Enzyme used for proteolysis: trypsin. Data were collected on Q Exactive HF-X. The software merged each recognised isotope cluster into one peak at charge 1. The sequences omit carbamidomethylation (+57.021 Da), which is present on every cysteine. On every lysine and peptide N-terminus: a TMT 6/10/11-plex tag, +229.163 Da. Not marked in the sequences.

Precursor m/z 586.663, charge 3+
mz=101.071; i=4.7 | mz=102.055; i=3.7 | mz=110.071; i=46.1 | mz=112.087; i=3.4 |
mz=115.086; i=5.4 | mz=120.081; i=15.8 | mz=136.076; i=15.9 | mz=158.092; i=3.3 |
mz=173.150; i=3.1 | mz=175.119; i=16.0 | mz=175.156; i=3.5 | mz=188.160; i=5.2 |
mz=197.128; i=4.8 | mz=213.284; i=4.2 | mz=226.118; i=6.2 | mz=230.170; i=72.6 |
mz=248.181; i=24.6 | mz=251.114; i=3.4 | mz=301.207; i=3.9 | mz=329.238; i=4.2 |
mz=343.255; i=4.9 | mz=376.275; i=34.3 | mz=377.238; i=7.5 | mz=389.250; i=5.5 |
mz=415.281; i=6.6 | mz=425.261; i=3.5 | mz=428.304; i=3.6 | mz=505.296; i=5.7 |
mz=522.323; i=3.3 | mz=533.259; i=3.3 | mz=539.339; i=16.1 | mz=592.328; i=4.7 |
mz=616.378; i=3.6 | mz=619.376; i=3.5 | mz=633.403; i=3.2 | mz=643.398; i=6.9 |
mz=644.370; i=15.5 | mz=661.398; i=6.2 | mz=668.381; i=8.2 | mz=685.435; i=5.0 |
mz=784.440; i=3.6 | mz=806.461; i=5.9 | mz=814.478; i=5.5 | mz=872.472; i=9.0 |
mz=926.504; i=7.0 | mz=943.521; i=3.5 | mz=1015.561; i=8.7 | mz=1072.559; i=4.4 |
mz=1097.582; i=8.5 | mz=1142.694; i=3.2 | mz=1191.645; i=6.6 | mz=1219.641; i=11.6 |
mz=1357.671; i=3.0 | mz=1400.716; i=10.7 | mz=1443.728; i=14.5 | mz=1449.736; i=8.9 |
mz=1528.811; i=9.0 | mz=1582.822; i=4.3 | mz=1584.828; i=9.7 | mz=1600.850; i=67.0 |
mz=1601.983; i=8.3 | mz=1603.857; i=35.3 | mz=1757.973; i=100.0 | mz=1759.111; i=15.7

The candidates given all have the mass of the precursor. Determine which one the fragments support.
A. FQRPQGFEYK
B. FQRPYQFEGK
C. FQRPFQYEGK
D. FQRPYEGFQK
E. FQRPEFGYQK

FQRPQGFEYK, listed as A. Tally of matched b and y ions: 9 for A, 5 for B, 5 for C, 5 for D and 5 for E.

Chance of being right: 0.99
Identified fragments: 376.275 y(1), 539.339 y(2), 668.381 y(3), 872.472 y(5), 1097.582 y(7), 377.238 b(1), 505.296 b(2), 661.398 b(3), 1219.641 b(8), 644.370 b(3)-NH3, 926.504 b(6)-NH3, 633.403 a(3), 1191.645 a(8), 1757.973 p, 101.071 immonium Q, 102.055 immonium E, 112.087 immonium R-NH3, 120.081 immonium F, 136.076 immonium Y, 230.170 tag ion